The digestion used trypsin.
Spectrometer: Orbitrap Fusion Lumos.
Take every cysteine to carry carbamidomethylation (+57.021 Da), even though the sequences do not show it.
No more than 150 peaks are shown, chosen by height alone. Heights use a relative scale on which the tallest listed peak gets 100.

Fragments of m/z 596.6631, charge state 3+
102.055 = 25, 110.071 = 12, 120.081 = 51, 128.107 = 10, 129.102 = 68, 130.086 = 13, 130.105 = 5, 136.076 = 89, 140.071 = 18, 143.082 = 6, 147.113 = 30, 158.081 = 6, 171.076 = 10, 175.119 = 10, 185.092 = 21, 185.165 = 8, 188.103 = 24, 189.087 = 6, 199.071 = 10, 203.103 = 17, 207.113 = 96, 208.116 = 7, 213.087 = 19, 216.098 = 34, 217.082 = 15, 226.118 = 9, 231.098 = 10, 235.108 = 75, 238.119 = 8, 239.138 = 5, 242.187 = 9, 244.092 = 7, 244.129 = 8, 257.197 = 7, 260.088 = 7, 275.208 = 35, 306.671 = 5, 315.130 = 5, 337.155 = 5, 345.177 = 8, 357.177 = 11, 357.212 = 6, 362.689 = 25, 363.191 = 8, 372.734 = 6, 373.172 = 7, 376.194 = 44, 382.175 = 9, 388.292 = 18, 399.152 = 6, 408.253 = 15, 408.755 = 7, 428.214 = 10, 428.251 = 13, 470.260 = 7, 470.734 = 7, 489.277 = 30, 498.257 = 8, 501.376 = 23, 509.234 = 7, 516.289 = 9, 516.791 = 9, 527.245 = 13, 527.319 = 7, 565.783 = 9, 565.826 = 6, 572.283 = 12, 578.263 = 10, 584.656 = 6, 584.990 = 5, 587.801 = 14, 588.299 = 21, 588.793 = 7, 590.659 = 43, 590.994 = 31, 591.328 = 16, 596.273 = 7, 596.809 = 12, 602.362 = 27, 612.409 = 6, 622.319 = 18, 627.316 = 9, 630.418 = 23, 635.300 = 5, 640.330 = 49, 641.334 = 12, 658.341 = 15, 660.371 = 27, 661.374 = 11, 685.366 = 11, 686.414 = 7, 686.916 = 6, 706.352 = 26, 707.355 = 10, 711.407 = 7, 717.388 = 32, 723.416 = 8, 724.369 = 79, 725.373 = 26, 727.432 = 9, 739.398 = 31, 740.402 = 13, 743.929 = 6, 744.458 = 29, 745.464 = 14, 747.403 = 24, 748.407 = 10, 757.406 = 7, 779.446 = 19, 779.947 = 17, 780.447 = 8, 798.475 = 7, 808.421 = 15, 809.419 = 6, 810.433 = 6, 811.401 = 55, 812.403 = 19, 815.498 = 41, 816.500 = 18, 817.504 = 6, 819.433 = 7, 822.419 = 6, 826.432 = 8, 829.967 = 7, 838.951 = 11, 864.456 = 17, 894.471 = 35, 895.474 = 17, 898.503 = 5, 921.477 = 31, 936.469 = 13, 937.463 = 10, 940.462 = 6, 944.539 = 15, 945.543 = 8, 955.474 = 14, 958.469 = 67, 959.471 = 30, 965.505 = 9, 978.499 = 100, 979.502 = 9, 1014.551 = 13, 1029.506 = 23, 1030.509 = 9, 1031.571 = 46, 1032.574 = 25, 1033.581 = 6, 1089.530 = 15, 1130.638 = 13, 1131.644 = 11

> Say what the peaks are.
y1-18 129.102
b6-18 640.330
y9 1031.571
precursor-18^3+ 590.659
y7 815.498
y2 275.208
precursor-18^3+ M+1 590.994
b7-18 739.398
y1 147.113
y6 744.458
y9 M+1 1032.574
a1 102.055
y4 501.376
y5 630.418
y14^2+ 779.446
b2-18 213.087
y7 M+1 816.500
y3 388.292
a2 203.103
y14^2+ M+1 779.947
precursor-18^3+ M+2 591.328
y7^2+ 408.253
b6 658.341
y8 944.539
y6 M+1 745.464
b9-18 955.474
int(ADKL) 428.251
y10 1130.638
y9-17 1014.551
b7-18 M+1 740.402
y1-17 130.086
b5-18 527.245
b6-18 M+1 641.334
y10 M+1 1131.644
int(NEL) 357.177
b2 231.098
int(ANEL) 428.214
y9^2+ 516.289
y9^2+ M+1 516.791
y6-17 727.432
b8-18 826.432
y8 M+1 945.543
y14^2+ M+2 780.447
y12^2+ 686.414
y2-18 257.197
b7 757.406
y7^2+ M+1 408.755
y15^2+ 829.967
y7-17 798.475
int(NELI) 470.260
y12^2+ M+1 686.916
y7 M+2 817.504
y13^2+ 743.929
y9 M+2 1033.581
b4-18 399.152
y10^2+ 565.826
y5-18 612.409
int(DKL) 357.212
y6^2+ 372.734
y1-18 M+1 130.105
b12-18^2+ 635.300
int(EAN) 315.130

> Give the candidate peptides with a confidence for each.
- ETADKLVSEANELIKK | 99%
Likely also present: NTGGFDLIGSGR/2 at m/z 597.30, with y1 175.119, b2 216.098, y4 376.194, y5 489.277, y6 602.362, y7 717.388, y8 864.456, y9 921.477, y10 978.499